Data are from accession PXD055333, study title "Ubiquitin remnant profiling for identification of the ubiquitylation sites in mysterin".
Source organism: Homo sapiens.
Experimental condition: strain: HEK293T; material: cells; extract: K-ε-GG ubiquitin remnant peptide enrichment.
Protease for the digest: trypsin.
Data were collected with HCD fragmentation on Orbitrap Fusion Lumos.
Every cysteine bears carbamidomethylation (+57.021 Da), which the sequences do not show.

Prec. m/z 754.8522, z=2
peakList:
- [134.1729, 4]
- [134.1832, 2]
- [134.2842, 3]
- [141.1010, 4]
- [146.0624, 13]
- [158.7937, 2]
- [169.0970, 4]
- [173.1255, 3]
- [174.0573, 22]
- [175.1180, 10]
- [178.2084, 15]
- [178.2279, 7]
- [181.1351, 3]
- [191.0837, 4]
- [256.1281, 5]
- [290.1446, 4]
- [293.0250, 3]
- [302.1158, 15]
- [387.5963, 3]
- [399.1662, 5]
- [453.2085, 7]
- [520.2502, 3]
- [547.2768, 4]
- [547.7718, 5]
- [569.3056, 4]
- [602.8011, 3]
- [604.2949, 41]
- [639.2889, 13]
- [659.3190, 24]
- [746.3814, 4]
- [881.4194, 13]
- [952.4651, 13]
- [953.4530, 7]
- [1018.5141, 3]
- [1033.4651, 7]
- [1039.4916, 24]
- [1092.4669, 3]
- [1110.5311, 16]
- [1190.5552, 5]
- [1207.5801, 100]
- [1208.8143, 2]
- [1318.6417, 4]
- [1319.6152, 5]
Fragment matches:
141.1010,internal-PA-CO
146.0624,a1+
169.0970,internal-PA
174.0573,b1+
175.1180,y1+
256.1281,internal-PAS
290.1446,y2+
302.1158,b2+
399.1662,b3+
453.2085,y3+
520.2502,y7++
569.3056,internal-PASAK[GG]
604.2949,y9++
639.2889,y4+
659.3190,y10-H2O++
881.4194,y5+
952.4651,y6+
1039.4916,y7+
1110.5311,y8+
1190.5552,y9-NH3+
1207.5801,y9+
Proposed sequence: [Acetyl]-MQPASAK[GG]WYDR, very high
Modified residues: acetylation on the N-terminus and a diglycine remnant of ubiquitin on K7; Calculated mass: 1507.6878 Da; Bonds covered: 10 of 10; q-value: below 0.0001; From protein: Prostaglandin E synthase 3 (PTGES3, Q15185); Residues: 1-11; Species: Homo sapiens